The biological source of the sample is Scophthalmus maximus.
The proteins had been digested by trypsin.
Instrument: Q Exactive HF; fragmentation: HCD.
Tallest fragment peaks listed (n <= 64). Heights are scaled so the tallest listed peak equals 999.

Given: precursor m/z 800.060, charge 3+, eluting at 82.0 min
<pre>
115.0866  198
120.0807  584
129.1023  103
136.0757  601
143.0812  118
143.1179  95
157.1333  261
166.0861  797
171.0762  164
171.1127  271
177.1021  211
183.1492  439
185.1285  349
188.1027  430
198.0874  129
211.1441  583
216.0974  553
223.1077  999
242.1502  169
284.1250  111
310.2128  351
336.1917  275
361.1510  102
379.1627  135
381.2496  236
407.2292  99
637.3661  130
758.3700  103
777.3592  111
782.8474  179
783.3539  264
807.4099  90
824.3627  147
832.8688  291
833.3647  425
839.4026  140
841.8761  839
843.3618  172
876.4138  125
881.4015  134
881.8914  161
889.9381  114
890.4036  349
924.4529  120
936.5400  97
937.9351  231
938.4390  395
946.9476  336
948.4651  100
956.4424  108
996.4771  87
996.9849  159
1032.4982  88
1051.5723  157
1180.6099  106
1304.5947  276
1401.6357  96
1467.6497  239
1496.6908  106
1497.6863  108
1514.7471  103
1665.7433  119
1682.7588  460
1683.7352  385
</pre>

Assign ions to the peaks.
166.0861 → y1 +F
223.1077 → y2 +G
336.1917 → y3 +L
407.2292 → y4 +A
216.0974 → b2 +NT
379.1627 → b3 +Y
1496.6908 → b13
777.3592 → b14^2+ +G
1682.7588 → b15 +E
841.8761 → b15^2+
890.4036 → b16^2+ +P
946.9476 → b17^2+ +L
996.4771 → b18^2+ +V
198.0874 → b2-18
361.1510 → b3-18
832.8688 → b15-18^2+
833.3647 → b15-17^2+
881.4015 → b16-18^2+
881.8914 → b16-17^2+
937.9351 → b17-18^2+
938.4390 → b17-17^2+
188.1027 → a2
143.1179 → internal-VA-28
157.1333 → internal-AL-28
171.1127 → internal-VA
183.1492 → internal-PL-28
185.1285 → internal-AL
211.1441 → internal-PL
242.1502 → internal-ALG
284.1250 → internal-GEP
310.2128 → internal-PLV
381.2496 → internal-PLVA
120.0807 → immonium F
136.0757 → immonium Y
996.9849 → b18^2+ M+1
1497.6863 → b13 M+1

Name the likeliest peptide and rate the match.
1. NTYGGSFLYHLNEGEPLVALGF - 0.99

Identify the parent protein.
Electron transfer flavoprotein-ubiquinone oxidoreductase (SMAX5B_019226, A0A2U9C576), residues 337 to 358 (not unique: other genes encoding it, 2).

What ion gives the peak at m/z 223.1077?
Peak m/z 223.1077 -> y2: the last 2 residues (GF), charge 1+.

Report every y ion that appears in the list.
y1, y2, y3 and y4.